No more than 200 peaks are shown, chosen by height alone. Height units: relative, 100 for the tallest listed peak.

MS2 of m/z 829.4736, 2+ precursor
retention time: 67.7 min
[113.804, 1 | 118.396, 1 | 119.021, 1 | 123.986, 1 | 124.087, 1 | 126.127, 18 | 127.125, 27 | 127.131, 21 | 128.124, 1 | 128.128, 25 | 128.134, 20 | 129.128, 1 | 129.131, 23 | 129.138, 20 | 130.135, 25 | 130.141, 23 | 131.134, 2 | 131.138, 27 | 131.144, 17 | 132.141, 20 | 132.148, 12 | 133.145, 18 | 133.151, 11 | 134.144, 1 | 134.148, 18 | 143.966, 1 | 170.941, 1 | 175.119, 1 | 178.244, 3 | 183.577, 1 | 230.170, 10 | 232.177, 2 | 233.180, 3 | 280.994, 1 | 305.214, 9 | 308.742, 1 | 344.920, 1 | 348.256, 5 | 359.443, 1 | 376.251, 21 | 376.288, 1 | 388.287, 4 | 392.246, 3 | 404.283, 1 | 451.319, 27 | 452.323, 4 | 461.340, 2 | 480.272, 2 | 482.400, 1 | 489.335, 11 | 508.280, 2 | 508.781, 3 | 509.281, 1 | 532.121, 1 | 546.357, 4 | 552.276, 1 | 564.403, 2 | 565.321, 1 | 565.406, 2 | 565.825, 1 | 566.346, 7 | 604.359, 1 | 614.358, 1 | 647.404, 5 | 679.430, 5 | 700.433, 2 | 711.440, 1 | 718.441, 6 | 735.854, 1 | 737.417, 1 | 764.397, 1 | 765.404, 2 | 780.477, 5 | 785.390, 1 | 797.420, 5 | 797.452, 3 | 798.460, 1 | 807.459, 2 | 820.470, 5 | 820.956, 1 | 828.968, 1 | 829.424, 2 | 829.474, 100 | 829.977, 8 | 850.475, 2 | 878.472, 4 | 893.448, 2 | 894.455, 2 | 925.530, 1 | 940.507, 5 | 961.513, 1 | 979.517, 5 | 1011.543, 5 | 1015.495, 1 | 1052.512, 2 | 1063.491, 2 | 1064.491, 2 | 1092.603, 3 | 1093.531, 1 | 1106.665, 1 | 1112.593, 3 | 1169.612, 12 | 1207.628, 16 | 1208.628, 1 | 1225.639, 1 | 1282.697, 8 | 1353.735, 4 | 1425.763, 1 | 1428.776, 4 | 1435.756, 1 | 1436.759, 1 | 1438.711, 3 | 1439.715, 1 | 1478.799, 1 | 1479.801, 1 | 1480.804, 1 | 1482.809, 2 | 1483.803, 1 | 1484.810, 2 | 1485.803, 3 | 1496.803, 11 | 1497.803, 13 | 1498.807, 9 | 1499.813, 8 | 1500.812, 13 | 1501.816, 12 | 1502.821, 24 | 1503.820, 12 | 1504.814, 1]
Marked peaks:
126.127 tag reporter
127.125 tag reporter
127.131 tag reporter
128.124 tag reporter
128.128 tag reporter
128.134 tag reporter
129.128 tag reporter
129.131 tag reporter
129.138 tag reporter
130.135 tag reporter
130.141 tag reporter
131.134 tag reporter
131.138 tag reporter
131.144 tag reporter
132.141 tag reporter
132.148 tag reporter
133.145 tag reporter
133.151 tag reporter
134.144 tag reporter
134.148 tag reporter
305.214 whole tag
348.256 a1
376.251 b1
451.319 y1
452.323 y1 13C
461.340 a2
489.335 b2
546.357 b3
566.346 y2
647.404 b4
679.430 y3
700.433 b5-18
718.441 b5
780.477 y4
820.470 parent-18^2+
820.956 parent-17^2+
829.474 parent^2+
829.977 parent^2+ 13C
850.475 a6
878.472 b6
940.507 y5
961.513 b7-18
979.517 b7
1011.543 y6
1092.603 b8
1112.593 y7
1169.612 y8
1207.628 b9
1208.628 b9 13C
1282.697 y9
Candidate peptides:
1) [TMTpro]-AIGTAC[Carbamidomethyl]TLDK[TMTpro] - firm, 99%
Precursor error: -2.4 ppm
Cleavages seen: 9 of 9
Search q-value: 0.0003
Protein: C2 domain-containing protein 5 (C2CD5, Q86YS7)
Location: 238-247
Taxon: Homo sapiens
Neutral mass: 1656.933 Da
Stretches of unproven order: none

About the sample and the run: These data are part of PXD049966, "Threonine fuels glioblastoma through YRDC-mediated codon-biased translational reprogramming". Biological source: Homo sapiens. Recorded for this sample: strain: GSC456; material: glioblastoma stem cells; health: glioblastoma; fraction: 04. Digested with trypsin. Acquired on Orbitrap Fusion Lumos with HCD.